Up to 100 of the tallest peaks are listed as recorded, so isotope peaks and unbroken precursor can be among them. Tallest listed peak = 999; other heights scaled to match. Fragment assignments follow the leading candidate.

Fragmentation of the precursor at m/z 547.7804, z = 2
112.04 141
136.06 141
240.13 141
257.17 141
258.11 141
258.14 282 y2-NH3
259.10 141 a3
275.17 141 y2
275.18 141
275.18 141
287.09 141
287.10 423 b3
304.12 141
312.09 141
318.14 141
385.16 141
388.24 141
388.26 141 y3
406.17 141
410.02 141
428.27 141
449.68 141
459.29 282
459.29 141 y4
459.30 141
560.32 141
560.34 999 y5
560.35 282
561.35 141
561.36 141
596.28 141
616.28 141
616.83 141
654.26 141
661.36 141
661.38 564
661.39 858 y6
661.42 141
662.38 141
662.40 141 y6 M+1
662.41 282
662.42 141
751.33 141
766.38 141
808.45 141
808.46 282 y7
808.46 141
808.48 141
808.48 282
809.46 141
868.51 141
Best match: DGNFTTAIQK (prob. 99%)
Modified residues: none
Monoisotopic mass: 1093.5404 Da
Precursor error: +5.3 ppm
Matched intensity: 34%
Bonds covered: 6 of 9
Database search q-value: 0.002
Specificity: one end was not made by the enzyme
Order not shown by the fragments: D1-N3, Q9-K10

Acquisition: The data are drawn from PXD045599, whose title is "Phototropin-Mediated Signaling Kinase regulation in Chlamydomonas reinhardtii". This one is from Chlamydomonas reinhardtii. Protease for the digest: trypsin. The peptides were measured on TripleTOF 5600.